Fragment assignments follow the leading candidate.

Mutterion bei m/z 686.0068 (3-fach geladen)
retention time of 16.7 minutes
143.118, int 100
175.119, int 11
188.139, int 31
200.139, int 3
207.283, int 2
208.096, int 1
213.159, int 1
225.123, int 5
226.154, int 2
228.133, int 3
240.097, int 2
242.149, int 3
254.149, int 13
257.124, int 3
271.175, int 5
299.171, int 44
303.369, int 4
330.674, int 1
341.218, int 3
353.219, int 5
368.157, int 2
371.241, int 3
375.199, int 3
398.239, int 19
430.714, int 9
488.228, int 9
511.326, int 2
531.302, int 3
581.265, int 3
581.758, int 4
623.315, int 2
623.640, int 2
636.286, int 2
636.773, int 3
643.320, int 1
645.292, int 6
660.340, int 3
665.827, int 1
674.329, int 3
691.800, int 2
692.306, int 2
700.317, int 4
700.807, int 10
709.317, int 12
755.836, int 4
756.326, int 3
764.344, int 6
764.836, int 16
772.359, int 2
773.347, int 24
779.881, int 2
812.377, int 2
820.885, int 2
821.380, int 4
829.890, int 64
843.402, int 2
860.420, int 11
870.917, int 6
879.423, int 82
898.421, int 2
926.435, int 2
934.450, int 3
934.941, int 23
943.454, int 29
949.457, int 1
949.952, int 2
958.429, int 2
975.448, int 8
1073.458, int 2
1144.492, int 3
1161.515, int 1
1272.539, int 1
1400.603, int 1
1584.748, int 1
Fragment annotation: 143.118 a1 | 175.119 y1 | 200.139 internal-QV-CO | 213.159 internal-VL | 228.133 internal-QV | 242.149 internal-LQ | 257.124 internal-QQ | 271.175 a2 | 299.171 b2 | 330.674 y5^2+ | 341.218 internal-QVL | 375.199 y3 | 398.239 b3 | 430.714 y7^2+ | 488.228 y8^2+ | 511.326 b4 | 531.302 y4 | 581.265 y10^2+ | 636.286 y11-H2O^2+ | 636.773 y11-NH3^2+ | 643.320 y5-NH3 | 645.292 y11^2+ | 660.340 y5 | 700.317 y12-H2O^2+ | 700.807 y12-NH3^2+ | 709.317 y12^2+ | 764.344 y13-H2O^2+ | 764.836 y13-NH3^2+ | 772.359 y6-NH3 | 773.347 y13^2+ | 820.885 y14-H2O^2+ | 821.380 y14-NH3^2+ | 829.890 y14^2+ | 843.402 y7-NH3 | 860.420 y7 | 870.917 y15-NH3^2+ | 879.423 y15^2+ | 934.450 y16-H2O^2+ | 934.941 y16-NH3^2+ | 943.454 y16^2+ | 958.429 y8-NH3 | 975.448 y8 | 1073.458 y9-NH3 | 1144.492 y10-NH3 | 1161.515 y10 | 1272.539 y11-NH3 | 1400.603 y12-NH3
Top candidate: [Carbamidomethyl]-IQVLQQQADDAEERAER
P(correct): 90%
Alternatives: none in contention
Modified residues: carbamidomethylation on the N-terminus | Chemical formula: C83H138N28O33 | Precursor error: +0.2 ppm | Explained intensity: 84% | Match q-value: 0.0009 | Residues the ladder does not order: A8-D9, A11-E12, A15-E16

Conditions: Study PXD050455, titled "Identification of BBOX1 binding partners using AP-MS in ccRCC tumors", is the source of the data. Organism: Homo sapiens. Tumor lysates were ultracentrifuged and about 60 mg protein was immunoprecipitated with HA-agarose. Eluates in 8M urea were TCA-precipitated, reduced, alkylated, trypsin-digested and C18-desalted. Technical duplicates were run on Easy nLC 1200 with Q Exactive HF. Recorded for this sample: material: cell-derived xenograft tumor; extract: HA-agarose immunoprecipitate, tryptic digest. Enzymatic digestion was performed using trypsin. Instrument used: Q Exactive HF. Fragmentation used: HCD.